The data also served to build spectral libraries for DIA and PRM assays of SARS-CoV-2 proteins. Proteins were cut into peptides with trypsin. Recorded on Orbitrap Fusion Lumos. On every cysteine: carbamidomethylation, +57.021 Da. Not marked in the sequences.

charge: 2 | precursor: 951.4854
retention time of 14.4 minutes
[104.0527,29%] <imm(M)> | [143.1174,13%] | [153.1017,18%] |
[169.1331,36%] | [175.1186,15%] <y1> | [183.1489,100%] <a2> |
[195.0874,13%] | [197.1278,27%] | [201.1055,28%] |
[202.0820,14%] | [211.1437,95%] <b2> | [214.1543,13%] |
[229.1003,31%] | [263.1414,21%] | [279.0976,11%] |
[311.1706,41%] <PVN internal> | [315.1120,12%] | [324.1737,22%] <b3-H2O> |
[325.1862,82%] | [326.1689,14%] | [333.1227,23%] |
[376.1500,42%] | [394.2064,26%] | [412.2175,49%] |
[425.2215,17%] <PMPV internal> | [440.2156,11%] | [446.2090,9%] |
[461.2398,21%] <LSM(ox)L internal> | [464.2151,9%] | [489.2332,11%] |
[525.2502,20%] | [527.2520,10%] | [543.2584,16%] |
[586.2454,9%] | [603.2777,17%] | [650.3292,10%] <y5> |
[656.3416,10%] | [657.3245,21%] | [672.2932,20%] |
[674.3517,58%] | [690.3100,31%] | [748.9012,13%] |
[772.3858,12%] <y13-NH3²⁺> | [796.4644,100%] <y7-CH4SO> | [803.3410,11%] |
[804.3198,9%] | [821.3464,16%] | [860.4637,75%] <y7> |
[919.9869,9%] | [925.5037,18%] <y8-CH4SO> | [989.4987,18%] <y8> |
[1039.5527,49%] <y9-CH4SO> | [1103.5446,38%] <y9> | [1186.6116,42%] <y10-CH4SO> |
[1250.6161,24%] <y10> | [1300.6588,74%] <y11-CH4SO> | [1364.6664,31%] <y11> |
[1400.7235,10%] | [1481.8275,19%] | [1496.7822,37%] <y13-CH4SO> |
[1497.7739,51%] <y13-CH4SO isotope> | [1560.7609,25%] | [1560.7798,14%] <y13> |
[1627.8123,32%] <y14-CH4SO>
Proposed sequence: IPMPVNFNEPLSM(ox)LQR - 99%
Modified residues: oxidation on M13; Matched intensity: 54%; Bonds covered: 9 of 15